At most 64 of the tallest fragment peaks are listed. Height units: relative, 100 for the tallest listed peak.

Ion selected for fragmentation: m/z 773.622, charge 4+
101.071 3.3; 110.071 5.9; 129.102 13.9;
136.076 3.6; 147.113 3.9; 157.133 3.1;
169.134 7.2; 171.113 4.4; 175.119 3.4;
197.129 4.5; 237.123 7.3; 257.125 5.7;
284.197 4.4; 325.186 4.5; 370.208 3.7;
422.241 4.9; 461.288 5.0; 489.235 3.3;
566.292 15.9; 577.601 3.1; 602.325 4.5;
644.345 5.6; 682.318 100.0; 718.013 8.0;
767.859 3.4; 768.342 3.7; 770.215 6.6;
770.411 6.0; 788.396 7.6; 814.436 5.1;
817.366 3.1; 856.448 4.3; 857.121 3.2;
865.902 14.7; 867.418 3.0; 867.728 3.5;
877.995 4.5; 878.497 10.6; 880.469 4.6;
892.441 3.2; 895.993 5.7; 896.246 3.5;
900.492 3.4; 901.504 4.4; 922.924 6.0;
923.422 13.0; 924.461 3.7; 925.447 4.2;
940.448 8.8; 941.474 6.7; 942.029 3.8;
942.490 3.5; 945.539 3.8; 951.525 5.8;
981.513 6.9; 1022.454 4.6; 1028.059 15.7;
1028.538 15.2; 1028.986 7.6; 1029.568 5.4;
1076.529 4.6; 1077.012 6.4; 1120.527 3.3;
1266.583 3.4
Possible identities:
1) AANLQEQAGGPPLNPVEMGYEHPDDWKK (fairly high, 90%)
Chemical formula: C136H203N37O44S
Matched intensity: 27%
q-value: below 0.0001
Stretches of unproven order: A1-N3, Q5-G10, P11-L13, V16-E21, P23-D25, W26-K27
Matched peaks:
imm Q: 101.071
imm H: 110.071
y1-H2O+: 129.102
imm Y: 136.076
y1+: 147.113
b3+: 257.125
internal PLN: 325.186
b4+: 370.208
internal PPLN: 422.241
y3+: 461.288
y14+++: 577.601
y18+++: 718.013
y6+: 788.396
y13++: 817.366
y14++: 865.902
y15++: 922.924
b10-NH3+: 923.422
y7+: 925.447
b10+: 940.448
y18++: 1076.529

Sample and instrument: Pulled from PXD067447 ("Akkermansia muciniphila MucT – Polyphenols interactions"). Species of origin: Akkermansia muciniphila ATCC BAA-835. Conditions of this sample: strain: MucT (ATCC BAA-835); material: cells; medium: basal medium; treatment: vehicle control; time: 12 h. Digest: trypsin. Note that the data were acquired on Orbitrap Exploris 480 with HCD fragmentation.